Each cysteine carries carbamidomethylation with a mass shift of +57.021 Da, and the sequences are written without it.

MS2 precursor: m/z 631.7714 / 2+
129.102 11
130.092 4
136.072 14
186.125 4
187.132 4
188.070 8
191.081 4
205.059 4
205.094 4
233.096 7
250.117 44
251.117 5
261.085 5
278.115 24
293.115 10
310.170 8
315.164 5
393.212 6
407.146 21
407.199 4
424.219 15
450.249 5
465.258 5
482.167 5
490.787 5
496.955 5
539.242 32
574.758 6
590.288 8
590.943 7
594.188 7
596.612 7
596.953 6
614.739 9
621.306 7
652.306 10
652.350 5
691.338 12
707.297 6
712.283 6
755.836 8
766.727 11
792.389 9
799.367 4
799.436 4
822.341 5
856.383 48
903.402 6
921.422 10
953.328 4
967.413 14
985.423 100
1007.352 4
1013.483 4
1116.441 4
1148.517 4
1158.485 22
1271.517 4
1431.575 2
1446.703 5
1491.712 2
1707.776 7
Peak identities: y2 +YK 310.170, y3 +N 424.219, y4 +D 539.242, y6 +M(ox)I 799.367, y7 +G 856.383, y8 +E 985.423, y9++ +Y 574.758, b2 +NY 278.115, b9 1116.441, y1-H2O 129.102, y3-NH3 407.199, y7-CH4SO 792.389, y8-H2O 967.413, b2-NH3 261.085, b5-NH3 594.188, a2 250.117, YE internal 293.115
Candidate peptides:
1) NYEGM(ox)IDNYK (high, 99%)
Modifications: oxidation on M5; Monoisotopic mass: 1261.5285 Da; Intensity explained: 54%; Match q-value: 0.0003; Neutral mass: 1261.528 Da

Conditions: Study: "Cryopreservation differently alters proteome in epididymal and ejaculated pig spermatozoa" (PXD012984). The biological material was derived from Sus scrofa domesticus. Digest: trypsin. What were the spectra measured on? TripleTOF 5600.